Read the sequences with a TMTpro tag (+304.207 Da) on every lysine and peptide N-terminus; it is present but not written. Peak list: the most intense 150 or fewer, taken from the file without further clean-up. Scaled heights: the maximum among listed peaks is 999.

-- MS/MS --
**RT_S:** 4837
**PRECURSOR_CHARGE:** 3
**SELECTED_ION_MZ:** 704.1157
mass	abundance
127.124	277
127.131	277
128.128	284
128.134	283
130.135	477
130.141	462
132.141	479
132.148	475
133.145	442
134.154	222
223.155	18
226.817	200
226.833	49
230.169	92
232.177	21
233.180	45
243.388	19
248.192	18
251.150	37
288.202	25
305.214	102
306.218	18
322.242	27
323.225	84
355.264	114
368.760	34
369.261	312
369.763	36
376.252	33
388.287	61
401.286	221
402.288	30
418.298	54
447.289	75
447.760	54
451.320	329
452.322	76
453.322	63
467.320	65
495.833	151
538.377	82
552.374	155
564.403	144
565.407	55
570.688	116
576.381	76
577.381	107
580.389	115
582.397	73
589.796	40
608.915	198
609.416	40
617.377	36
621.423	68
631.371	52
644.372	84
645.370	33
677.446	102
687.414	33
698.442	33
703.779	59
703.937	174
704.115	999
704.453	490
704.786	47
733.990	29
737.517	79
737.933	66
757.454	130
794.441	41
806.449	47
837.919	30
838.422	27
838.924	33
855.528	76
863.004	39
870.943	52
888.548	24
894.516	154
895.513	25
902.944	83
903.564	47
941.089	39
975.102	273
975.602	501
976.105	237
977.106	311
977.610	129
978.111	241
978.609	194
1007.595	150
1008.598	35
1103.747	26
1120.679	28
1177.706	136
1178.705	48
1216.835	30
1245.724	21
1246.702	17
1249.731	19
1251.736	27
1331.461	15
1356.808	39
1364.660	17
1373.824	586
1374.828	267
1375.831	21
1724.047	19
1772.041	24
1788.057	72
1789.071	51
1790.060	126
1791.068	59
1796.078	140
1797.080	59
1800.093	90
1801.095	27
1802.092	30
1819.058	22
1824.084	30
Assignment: KPVGILHIQDLLR
How sure: 99%
Chemical formula: C85[13C]14H170N22[15N]4O23
Mass error: -1.4 ppm
Cleavages seen: 9 of 12
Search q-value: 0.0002
Protein's organism: Bdellovibrio bacteriovorus
Identified fragments: 704.12 [prec 3+], 1373.82 [y12], 704.45 [prec 3+ M+1], 132.14 [tag reporter], 130.14 [tag reporter], 132.15 [tag reporter], 130.14 [tag reporter], 133.15 [tag reporter], 369.26 [b1 2+], 128.13 [tag reporter], 128.13 [tag reporter], 127.12 [tag reporter], 127.13 [tag reporter], 1374.83 [y12 M+1], 134.15 [tag reporter], 401.29 [y3], 608.92 [b6 2+], 552.37 [b5 2+], 894.52 [y7], 495.83 [b4 2+], 1007.60 [y8], 1177.71 [y10], 757.45 [y6], 305.21 [cleaved tag], 677.45 [b7 2+], 644.37 [y5], 737.52 [b1], 855.53 [b10 2+], 467.32 [b3 2+], 447.76 [y7 2+], 1178.71 [y10 M+1], 903.56 [b11-NH3 2+], 704.79 [prec 3+ M+2], 609.42 [b6 2+ M+1], 1356.81 [y12-NH3], 617.38 [internal PVGILH], 369.76 [b1 2+ M+1], 1008.60 [y8 M+1], 698.44 [prec-NH3 3+], 687.41 [y12 2+], 645.37 [y5 M+1], 402.29 [y3 M+1], 1216.84 [b6], 733.99 [b8 2+], 1120.68 [y9], 1103.75 [b5], 288.20 [y2], 895.51 [y7 M+1], 1375.83 [y12 M+2], 306.22 [cleaved tag M+1]

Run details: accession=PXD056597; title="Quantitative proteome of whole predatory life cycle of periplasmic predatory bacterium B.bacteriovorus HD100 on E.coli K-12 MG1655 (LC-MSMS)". This one is from Bdellovibrio bacteriovorus HD100. Sample conditions: strain: HD100 and K-12 MG1655; material: cell pellet; genotype: wild type; medium: Ca/HEPES buffer. The proteins had been digested by trypsin. Spectra from Orbitrap Fusion Lumos.